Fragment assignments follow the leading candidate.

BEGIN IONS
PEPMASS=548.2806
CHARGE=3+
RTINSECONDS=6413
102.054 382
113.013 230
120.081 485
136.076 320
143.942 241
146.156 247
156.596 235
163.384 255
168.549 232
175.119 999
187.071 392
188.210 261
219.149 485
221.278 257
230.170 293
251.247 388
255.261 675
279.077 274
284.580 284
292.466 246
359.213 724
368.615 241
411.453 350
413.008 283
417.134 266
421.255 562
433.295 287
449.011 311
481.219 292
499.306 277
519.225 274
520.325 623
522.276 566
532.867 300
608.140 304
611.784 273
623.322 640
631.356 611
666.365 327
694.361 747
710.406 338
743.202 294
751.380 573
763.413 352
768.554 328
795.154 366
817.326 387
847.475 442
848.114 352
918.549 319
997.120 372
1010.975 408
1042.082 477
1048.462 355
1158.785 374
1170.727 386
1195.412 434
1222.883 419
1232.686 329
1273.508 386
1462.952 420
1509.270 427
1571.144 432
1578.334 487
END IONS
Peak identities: 175.12 [y1 +R] | 421.26 [y3 +FV] | 520.33 [y4 +V] | 763.41 [y6 +DQ] | 359.21 [b1 +(tmt)-E] | 522.28 [b2 +Y] | 623.32 [b3 +T] | 694.36 [b4 +A] | 751.38 [b5 +G] | 631.36 [y5-NH3] | 666.37 [a4] | 102.05 [imm E] | 120.08 [imm F] | 136.08 [imm Y] | 230.17 [whole tag]
Peptide: (tmt)-EYTAGEDQVFVR 99%
Modifications: a TMT 6/10/11-plex tag on the N-terminus
Intensity explained: 33%
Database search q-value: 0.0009
Species: Mytilus galloprovincialis
Measured neutral mass: 1641.820 Da
Order not fixed by the main ion series: D7-Q8, F10-V11

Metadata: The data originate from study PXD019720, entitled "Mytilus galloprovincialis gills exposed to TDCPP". This sample is of Mytilus galloprovincialis origin. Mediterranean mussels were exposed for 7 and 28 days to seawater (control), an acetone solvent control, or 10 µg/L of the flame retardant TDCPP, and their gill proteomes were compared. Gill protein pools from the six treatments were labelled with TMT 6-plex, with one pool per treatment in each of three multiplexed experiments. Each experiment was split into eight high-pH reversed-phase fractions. Protease for the digest: trypsin. The mass spectrometer used for acquisition was LTQ Orbitrap Elite.